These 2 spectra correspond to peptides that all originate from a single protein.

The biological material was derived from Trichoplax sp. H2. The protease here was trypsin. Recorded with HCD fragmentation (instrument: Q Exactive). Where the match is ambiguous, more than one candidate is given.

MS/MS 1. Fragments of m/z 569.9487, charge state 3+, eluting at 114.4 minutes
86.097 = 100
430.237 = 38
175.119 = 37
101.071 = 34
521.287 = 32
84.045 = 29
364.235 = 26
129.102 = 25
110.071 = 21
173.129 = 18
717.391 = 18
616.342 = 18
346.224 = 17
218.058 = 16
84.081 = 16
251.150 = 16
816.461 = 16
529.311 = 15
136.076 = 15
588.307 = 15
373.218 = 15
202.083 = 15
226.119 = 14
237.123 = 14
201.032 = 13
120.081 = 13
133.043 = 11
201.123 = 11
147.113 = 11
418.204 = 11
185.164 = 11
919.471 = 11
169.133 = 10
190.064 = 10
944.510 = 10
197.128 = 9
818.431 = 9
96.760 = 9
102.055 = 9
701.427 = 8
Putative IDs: {"GC[Carbamidomethyl]SNSAIVTTTSVGPTR": 0.99}
Fragment annotation: 86.097 -> Imm-L/I, 133.043 -> Imm-C(cam), 175.119 -> y_1, 190.064 -> a_2, 218.058 -> b_2, 373.218 -> y_3, 430.237 -> y_4, 529.311 -> y_5, 616.342 -> y_6, 717.391 -> y_7, 818.431 -> y_8, 919.471 -> y_9

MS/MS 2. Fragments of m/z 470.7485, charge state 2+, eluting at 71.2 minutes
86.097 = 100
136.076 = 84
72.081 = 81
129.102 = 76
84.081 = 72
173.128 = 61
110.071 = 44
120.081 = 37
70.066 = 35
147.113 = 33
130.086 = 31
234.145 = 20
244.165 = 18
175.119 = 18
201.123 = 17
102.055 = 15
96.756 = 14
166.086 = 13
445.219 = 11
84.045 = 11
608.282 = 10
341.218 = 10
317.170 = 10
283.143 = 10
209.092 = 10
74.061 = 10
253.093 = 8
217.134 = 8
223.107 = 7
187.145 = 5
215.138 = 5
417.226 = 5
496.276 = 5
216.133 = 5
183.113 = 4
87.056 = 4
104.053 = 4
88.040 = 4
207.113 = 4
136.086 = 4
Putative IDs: {"[Gln->pyro-Glu]-QPVHYVSK": 0.99}
Fragment annotation: 70.066 -> Imm-P, 72.081 -> Imm-V, 84.045 -> a_1, 84.081 -> Imm-K-NH3, 110.071 -> Imm-H, 129.102 -> y_1-H2O, 130.086 -> y_1-NH3, 136.076 -> Imm-Y, 147.113 -> y_1, 209.092 -> b_2, 216.133 -> y_2-H2O, 234.145 -> y_2, 317.170 -> y_5++, 417.226 -> a_4, 445.219 -> b_4, 496.276 -> y_4, 608.282 -> b_5

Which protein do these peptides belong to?
BIG2 domain-containing protein (TRIADDRAFT_51962, B3RLC9, Trichoplax adhaerens).